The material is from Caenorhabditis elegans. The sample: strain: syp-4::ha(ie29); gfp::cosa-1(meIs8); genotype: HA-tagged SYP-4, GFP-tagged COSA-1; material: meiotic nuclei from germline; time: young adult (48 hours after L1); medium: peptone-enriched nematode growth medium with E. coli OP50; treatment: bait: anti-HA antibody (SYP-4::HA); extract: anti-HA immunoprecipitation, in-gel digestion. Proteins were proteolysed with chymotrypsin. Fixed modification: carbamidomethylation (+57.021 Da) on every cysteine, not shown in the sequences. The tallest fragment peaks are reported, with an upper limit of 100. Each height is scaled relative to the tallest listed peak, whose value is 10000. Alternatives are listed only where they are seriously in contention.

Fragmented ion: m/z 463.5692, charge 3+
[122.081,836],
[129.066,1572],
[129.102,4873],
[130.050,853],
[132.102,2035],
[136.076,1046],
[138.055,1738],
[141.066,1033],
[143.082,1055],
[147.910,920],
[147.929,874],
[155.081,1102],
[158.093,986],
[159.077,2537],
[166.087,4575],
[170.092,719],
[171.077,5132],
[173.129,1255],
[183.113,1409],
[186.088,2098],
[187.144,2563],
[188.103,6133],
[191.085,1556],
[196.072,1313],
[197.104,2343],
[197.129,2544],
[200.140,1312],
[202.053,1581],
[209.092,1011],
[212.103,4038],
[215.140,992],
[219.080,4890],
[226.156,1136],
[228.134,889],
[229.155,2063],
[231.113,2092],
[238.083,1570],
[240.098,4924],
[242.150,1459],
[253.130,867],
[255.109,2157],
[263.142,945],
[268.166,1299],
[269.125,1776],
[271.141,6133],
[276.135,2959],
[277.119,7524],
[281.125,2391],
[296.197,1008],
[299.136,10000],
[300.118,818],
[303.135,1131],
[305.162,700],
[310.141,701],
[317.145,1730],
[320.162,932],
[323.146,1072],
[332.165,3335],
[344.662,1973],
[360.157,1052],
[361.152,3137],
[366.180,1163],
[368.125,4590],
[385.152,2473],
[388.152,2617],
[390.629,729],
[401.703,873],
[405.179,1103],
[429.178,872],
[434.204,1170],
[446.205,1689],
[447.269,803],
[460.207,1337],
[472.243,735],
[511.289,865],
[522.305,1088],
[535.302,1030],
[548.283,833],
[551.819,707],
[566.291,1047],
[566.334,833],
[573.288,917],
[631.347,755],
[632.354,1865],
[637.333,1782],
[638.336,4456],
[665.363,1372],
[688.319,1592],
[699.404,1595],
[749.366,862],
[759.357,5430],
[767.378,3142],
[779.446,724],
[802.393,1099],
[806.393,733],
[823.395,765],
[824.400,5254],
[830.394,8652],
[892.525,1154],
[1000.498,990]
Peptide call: NAHHLDAALGEQL - 0.90
PTMs: none | Elemental formula: C59H93N19O20 | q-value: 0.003 | Precursor neutral mass: 1387.686 Da | Stretches of unproven order: N1-A2, E11-Q12
Fragment ions:
830.394 → b8
759.357 → b7
186.088 → b2
132.102 → y1
344.662 → b6++
688.319 → b6
242.150 → y2-H2O
460.207 → b4
802.393 → a8
323.146 → b3
1000.498 → b10
158.093 → a2
573.288 → b5
472.243 → b9++